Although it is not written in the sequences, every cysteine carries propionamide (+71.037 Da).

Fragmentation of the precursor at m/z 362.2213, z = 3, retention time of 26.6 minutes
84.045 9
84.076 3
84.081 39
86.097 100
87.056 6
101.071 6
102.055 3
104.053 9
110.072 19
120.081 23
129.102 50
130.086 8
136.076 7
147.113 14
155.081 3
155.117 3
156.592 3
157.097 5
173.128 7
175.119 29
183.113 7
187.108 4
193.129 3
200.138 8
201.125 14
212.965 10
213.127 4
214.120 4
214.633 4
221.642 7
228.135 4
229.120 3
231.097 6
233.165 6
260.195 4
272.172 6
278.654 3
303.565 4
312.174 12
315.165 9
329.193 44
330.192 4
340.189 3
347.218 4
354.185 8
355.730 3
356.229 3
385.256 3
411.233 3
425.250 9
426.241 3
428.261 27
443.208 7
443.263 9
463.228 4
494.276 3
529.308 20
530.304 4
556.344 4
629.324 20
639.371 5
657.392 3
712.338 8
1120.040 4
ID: KLNSLTVGPR
Probability: 0.99
Could also be: none
Mods: none; Elemental formula: C47H85N15O14; Calculated mass: 1083.6400 Da; Precursor error: +1.9 ppm; Matched intensity: 62%; Backbone bonds with an ion: 7 of 9; Observed mass: 1083.642 Da; Stretches of unproven order: K1-N3
What each peak is:
175.119  y1
272.172  y2
329.193  y3
428.261  y4
214.633  y4++
529.308  y5
356.229  b3
443.263  b4
556.344  b5
657.392  b6
411.233  y4-NH3
425.250  b4-H2O
213.127  b4-H2O++
129.102  int(VG-CO)
155.081  int(GP)
157.097  int(VG)
173.128  int(SL-CO)
183.113  int(SL-H2O)
200.138  int(LN-CO)
201.125  int(SL)
228.135  int(LN)
315.165  int(LNS)
84.081  imm. K-NH3
86.097  imm. L/I
87.056  imm. N

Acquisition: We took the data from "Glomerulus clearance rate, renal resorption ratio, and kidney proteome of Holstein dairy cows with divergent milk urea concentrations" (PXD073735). Sample source (organism): Bos taurus. Cleaved with trypsin. These spectra were measured on Q Exactive HF.